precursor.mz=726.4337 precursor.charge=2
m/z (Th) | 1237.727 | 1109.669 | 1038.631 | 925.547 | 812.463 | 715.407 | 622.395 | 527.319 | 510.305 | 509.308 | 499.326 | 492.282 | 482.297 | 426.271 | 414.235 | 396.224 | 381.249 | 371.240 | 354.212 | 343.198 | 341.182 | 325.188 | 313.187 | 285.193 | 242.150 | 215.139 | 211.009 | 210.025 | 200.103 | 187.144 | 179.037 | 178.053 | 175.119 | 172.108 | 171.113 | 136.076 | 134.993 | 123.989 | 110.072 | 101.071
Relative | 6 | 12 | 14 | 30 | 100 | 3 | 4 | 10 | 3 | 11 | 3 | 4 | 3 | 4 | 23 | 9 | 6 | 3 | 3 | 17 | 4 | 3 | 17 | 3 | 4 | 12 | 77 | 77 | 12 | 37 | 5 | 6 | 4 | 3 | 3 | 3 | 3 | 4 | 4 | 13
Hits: {"TIQALLPTATAPVR": "99%"}
PTMs: none; Formula: C65H114N18O19; Precursor error: +1.4 ppm; Explained intensity: 64%; Protein match: Uncharacterized protein (LtaPh_2316300, A0A640KGG8); Position in protein: 679-692; Observed mass: 1450.853 Da
Assigned peaks: {"101.071": "immonium Q", "172.108": "internal QA-CO", "175.119": "y1", "187.144": "a2", "200.103": "internal QA", "215.139": "b2", "242.150": "internal IQ", "313.187": "internal IQA", "325.188": "b3-H2O", "341.182": "internal ATAP", "343.198": "b3", "354.212": "y3-NH3", "371.240": "y3", "396.224": "b4-H2O", "414.235": "b4", "426.271": "internal IQAL", "499.326": "a5", "509.308": "b5-H2O", "527.319": "b5", "622.395": "b6-H2O", "715.407": "y7", "812.463": "y8", "925.547": "y9", "1038.631": "y10", "1109.669": "y11", "1237.727": "y12"}

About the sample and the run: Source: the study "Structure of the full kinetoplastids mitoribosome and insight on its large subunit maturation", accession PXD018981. Organisms in this study: Leishmania tarentolae and Trypanosoma cruzi cruzi. Peptides were generated by digestion with trypsin. Acquisition: HCD on Q Exactive.